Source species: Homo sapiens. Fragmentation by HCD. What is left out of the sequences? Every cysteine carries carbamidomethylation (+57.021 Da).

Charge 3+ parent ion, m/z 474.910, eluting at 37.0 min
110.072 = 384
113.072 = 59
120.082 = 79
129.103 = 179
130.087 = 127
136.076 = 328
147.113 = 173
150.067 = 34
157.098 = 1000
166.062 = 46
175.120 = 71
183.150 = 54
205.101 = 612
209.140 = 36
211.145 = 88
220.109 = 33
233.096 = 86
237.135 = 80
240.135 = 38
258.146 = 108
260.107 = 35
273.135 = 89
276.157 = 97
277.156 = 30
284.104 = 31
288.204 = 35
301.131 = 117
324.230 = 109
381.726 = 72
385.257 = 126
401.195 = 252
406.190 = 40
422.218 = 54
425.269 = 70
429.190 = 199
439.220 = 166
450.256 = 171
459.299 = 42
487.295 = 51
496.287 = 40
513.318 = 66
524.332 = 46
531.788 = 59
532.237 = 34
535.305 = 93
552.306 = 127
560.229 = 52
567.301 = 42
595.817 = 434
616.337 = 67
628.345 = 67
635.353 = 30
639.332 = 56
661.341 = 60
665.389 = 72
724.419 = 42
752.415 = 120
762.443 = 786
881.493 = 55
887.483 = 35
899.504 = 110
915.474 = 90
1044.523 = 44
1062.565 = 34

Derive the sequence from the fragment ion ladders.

The 3+ precursor ion, m/z 474.910, has neutral mass 1421.708 Da.

Starting from water plus a proton (19.018), the y series reads from the C-terminus:
y1 147.113: +128.095 = K
y2 276.157: +129.044 = E
y3 439.220: +163.063 = Y
y4 552.306: +113.086 = L/I
y5 665.389: +113.083 = L/I
y6 762.443: +97.054 = P
y7 899.504: +137.061 = H
y8 1062.565: +163.061 = Y
The last y ion falls 360.15 short of MH+, which corresponds to residues left unassigned

Putting the steps together: [gap 360.15]YHPLLYEK. This is not a full sequence. Read L as L or I.

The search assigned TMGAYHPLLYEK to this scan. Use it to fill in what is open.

360.15 Da is TMGA, whose residues add up to 360.147.
Peptide mass: 1421.701 Da (calculated).

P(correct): 0.99
Assigned peaks: 110.072 -> imm. H | 129.103 -> y1-H2O | 130.087 -> y1-NH3 | 136.076 -> imm. Y | 147.113 -> y1 | 183.150 -> int. PL-CO | 205.101 -> a2 | 211.145 -> int. PL | 233.096 -> b2 | 258.146 -> y2-H2O | 260.107 -> int. MGA | 273.135 -> int. YH-CO | 276.157 -> y2 | 277.156 -> int. LY | 301.131 -> int. YH | 324.230 -> int. PLL | 381.726 -> y6++ | 429.190 -> int. GAYH | 439.220 -> y3 | 450.256 -> y7++ | 487.295 -> int. PLLY | 531.788 -> y8++ | 552.306 -> y4 | 567.301 -> y9++ | 595.817 -> y10++ | 616.337 -> int. PLLYE | 661.341 -> y11++ | 665.389 -> y5 | 762.443 -> y6 | 881.493 -> y7-H2O | 899.504 -> y7 | 1062.565 -> y8